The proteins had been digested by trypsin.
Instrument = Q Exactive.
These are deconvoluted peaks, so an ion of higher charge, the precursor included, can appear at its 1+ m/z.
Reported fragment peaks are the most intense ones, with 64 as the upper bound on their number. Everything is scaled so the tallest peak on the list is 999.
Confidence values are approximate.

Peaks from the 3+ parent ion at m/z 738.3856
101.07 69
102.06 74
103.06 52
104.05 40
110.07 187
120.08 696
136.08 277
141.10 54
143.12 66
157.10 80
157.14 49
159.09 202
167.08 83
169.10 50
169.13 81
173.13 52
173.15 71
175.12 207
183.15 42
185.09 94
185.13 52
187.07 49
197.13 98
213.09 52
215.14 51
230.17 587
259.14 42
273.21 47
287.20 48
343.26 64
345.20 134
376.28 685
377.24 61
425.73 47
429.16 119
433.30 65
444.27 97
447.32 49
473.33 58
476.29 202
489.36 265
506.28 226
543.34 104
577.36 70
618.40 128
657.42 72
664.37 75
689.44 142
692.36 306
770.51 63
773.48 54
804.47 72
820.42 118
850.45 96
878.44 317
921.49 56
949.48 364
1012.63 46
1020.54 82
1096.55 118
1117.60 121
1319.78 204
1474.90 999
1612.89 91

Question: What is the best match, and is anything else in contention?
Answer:
1. [TMT6plex]-FEWWAFPSEDAEIK[TMT6plex] (prob. 0.99)

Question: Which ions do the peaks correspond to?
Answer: 102.06 (E immonium), 120.08 (F immonium), 157.10 (PS-CO internal), 159.09 (W immonium), 167.08 (PS-H2O internal), 185.09 (PS internal), 187.07 (DA internal), 230.17 (whole tag), 376.28 (y1), 377.24 (b1), 429.16 (PSED internal), 489.36 (y2), 506.28 (b2), 618.40 (y3), 664.37 (a3), 689.44 (y4), 692.36 (b3), 804.47 (y5), 850.45 (a4), 878.44 (b4), 921.49 (a5), 949.48 (b5), 1020.54 (y7), 1096.55 (b6), 1117.60 (y8)